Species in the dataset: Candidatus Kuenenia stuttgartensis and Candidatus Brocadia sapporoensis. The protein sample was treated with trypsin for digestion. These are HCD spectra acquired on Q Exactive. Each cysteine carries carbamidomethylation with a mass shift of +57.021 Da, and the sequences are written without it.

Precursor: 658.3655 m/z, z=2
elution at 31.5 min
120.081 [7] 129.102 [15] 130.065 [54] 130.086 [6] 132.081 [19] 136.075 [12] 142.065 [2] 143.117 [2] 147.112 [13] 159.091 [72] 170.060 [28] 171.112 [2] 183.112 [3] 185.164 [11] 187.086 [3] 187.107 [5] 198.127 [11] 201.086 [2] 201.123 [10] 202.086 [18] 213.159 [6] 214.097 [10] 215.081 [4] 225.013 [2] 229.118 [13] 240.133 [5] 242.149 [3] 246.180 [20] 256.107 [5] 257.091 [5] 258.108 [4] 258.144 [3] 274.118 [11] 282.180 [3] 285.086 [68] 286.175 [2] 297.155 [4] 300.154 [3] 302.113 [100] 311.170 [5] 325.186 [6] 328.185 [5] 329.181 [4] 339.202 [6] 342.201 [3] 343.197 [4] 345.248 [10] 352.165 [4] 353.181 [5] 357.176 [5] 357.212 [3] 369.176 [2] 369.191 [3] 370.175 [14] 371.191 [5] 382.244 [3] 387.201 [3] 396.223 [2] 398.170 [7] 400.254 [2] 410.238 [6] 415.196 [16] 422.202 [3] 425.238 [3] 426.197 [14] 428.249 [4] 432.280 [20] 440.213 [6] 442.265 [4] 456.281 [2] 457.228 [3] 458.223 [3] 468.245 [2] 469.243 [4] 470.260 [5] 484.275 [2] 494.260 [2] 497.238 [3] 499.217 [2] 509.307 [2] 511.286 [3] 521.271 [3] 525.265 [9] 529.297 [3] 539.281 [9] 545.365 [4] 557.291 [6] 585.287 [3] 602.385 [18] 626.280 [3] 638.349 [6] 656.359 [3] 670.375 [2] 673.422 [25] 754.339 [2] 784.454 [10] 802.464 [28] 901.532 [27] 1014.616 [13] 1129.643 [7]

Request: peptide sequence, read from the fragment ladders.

The precursor m/z of 658.3655 at charge 2+ translates to a neutral mass of 1314.716 Da.

Stepping through the y ions from the C-terminus, beginning from water plus a proton (19.018):
y1 147.112: +128.094 = K
y2 246.180: +99.068 = V
y3 345.248: +99.068 = V
y4 432.280: +87.032 = S
y5 545.365: +113.085 = L/I
y6 602.385: +57.020 = G
y7 673.422: +71.037 = A
y8 802.464: +129.042 = E
y9 901.532: +99.068 = V
y10 1014.616: +113.084 = L/I
y11 1129.643: +115.027 = D
Mass difference, last y ion to MH+: 186.08 = W

In the b series, reading runs from the N-terminus and begins at a proton (1.007):
b2 302.113: +301.106 = a gap that could be D + W
b3 415.196: +113.083 = L/I

The matching sequence is WDIVEAGLSVVK, which has a calculated mass of 1314.718 Da. The mass differences alone cannot distinguish L from I.

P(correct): 0.99
Fragment matches:
y1-H2O: 129.102
y1-NH3: 130.086
int GL-CO: 143.117
y1: 147.112
Imm-W: 159.091
int GL: 171.112
int LS-H2O: 183.112
int IV-CO: 185.164
int SV: 187.107
int EA: 201.086
int LS: 201.123
int IV: 213.159
int DI: 229.118
int GLS-H2O: 240.133
int AGL: 242.149
y2: 246.180
int EAG: 258.108
int GLS: 258.144
a2: 274.118
int SVV: 286.175
int VEA: 300.154
b2: 302.113
int DIV: 328.185
int AGLS: 329.181
int IVE: 342.201
y3: 345.248
int VEAG: 357.176
int GLSV: 357.212
int EAGL: 371.191
a3: 387.201
b3: 415.196
y4: 432.280
y9-H2O++: 442.265
int DIVE: 457.228
y5: 545.365
y6: 602.385
y7: 673.422
y8-H2O: 784.454
y8: 802.464
y9: 901.532
y10: 1014.616
y11: 1129.643